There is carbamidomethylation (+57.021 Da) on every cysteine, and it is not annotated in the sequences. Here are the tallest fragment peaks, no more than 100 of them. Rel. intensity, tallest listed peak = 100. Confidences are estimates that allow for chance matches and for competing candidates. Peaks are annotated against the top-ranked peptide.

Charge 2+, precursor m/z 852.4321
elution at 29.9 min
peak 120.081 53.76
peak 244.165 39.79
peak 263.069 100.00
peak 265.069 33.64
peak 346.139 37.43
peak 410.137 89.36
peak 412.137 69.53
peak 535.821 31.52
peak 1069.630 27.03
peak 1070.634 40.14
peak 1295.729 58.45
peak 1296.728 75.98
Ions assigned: 244.165 y2 +PK, 263.069 b2 +M[Oxidation]D, 410.137 b3 +F, 346.139 b3-CH4SO, 120.081 immonium F
Ranked matches:
  M[Oxidation]DFPEPVISLSVEPK (60%)

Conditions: Metaproteomic analysis of biological traces recovered from historical garments to identify proteins from humans, microbes and other organisms. Thirteen textile samples were analysed. The digesting enzyme was trypsin. Data were collected on Orbitrap Astral.